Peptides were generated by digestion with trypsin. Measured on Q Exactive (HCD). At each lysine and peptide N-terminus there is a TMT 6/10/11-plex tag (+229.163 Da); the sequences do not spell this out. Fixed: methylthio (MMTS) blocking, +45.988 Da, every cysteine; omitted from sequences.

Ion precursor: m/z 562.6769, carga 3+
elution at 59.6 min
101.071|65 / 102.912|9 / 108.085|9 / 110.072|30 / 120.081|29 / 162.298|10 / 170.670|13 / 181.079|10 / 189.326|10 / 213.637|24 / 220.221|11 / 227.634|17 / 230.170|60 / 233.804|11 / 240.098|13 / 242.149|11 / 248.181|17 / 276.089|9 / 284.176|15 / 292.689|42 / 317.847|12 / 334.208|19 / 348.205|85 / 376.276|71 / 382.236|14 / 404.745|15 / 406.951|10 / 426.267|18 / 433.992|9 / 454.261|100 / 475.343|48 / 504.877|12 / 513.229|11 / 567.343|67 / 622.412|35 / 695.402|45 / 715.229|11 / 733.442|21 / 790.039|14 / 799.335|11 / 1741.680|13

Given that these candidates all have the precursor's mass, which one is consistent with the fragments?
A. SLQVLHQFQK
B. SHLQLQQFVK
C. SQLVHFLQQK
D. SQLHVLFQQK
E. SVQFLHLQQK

Option B. Matched b and y ions stand at 1 for A, 10 for B, 1 for C, 3 for D and 1 for E.

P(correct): 99%
Explained peaks: Imm-Q 101.071; Imm-H 110.072; Imm-F 120.081; b2(2+) 227.634; intact tag 230.170; internal LQ 242.149; b3(2+) 284.176; b4(2+) 348.205; y1 376.276; b5(2+) 404.745; a2 426.267; b2 454.261; y2 475.343; b3 567.343; y3 622.412; b4 695.402; y4-NH3 733.442